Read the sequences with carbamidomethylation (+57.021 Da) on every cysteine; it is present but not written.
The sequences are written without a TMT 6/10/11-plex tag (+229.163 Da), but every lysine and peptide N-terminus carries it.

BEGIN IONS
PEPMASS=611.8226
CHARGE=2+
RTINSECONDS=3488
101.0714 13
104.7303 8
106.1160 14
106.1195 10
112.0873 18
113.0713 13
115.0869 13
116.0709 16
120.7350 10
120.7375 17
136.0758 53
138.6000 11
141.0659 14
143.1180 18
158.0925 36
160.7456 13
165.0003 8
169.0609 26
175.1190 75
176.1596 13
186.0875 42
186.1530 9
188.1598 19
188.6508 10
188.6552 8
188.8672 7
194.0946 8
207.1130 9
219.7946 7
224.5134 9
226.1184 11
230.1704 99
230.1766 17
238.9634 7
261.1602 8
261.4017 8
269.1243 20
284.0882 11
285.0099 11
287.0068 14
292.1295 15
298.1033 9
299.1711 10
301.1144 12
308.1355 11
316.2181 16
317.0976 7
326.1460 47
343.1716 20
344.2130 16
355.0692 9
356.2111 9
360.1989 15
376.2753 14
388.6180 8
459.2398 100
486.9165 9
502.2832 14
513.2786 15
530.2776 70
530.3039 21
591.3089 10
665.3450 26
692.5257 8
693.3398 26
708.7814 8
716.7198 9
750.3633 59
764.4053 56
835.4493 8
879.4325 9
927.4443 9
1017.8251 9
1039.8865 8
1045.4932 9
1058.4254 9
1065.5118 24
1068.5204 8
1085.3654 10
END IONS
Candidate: NDAYGIGQR
Estimated confidence: secure
Other possibilities: n/a
Modifications: only the fixed ones | Chemical formula: C49[13C]4H84N15[15N]O17 | Cleavages seen: 7 of 8 | Taxon: Drosophila melanogaster | Measured neutral mass: 1221.631 Da
Interpreted peaks: {"imm Q": 101.0714, "imm R-NH3": 112.0873, "imm Y": 136.0758, "y1-NH3": 158.0925, "y1": 175.1190, "int(GQ)": 186.0875, "tag ion": 230.1704, "int(AYG)": 292.1295, "int(IGQ)": 299.1711, "a1": 316.2181, "y3-NH3": 343.1716, "b1": 344.2130, "y3": 360.1989, "b2": 459.2398, "a3": 502.2832, "y5-NH3": 513.2786, "b3": 530.2776, "y5": 530.3039, "a4": 665.3450, "b4": 693.3398, "b5": 750.3633, "y7": 764.4053, "y8": 879.4325}

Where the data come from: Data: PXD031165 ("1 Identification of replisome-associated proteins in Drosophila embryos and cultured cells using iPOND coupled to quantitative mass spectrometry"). In terms of species, the sample is from Drosophila melanogaster. The sample: material: whole embryos; time: 3-5 h after egg laying (post-MZT); extract: iPOND streptavidin pull-down of EdU-labelled nascent chromatin; multiplexed conditions: EdU pulse and thymidine chase replicates. Peptides were produced with trypsin as the protease. MS/MS fragmentation: HCD.